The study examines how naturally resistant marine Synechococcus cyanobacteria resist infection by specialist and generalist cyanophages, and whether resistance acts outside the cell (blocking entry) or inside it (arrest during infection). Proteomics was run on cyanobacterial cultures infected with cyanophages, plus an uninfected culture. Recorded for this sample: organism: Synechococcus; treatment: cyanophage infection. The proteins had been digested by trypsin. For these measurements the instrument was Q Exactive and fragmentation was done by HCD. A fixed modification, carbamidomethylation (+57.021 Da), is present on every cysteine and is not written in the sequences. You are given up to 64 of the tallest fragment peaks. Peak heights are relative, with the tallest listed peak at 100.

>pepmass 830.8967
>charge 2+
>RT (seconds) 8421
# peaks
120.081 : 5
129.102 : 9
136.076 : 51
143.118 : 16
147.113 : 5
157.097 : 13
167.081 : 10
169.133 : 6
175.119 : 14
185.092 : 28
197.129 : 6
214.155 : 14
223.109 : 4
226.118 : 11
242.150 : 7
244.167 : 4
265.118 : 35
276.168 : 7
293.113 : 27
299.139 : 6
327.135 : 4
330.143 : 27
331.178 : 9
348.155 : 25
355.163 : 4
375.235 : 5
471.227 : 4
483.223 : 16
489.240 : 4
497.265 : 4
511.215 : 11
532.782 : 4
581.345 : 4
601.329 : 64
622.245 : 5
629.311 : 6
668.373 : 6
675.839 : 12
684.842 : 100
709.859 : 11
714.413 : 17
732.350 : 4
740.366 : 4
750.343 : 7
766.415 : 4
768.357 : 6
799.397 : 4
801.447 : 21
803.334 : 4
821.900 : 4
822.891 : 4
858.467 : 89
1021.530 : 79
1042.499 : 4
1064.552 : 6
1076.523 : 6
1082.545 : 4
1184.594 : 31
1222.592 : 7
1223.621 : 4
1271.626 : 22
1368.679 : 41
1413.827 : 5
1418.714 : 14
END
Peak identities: 175.119 (y1), 276.168 (y2), 375.235 (y3), 601.329 (y5), 714.413 (y6), 801.447 (y7), 858.467 (y8), 1021.530 (y9), 1184.594 (y10), 1271.626 (y11), 1368.679 (y12), 684.842 (y12 2+), 293.113 (b2), 675.839 (y12-H2O 2+), 622.245 (b5-H2O), 265.118 (a2), 157.097 (int PS-CO), 167.081 (int PS-H2O), 185.092 (int PS), 299.139 (int YY-CO), 327.135 (int YY), 330.143 (int PSY-H2O), 348.155 (int PSY), 511.215 (int PSYY), 136.076 (immonium Y)
Possible sequences:
* YEPSYYGSLPEVTR, probability 99%
Calculated mass: 1659.7781 Da; Precursor mass error: +0.5 ppm; Share of listed intensity explained: 75%; Bond coverage: 11 of 13; Precursor neutral mass: 1659.779 Da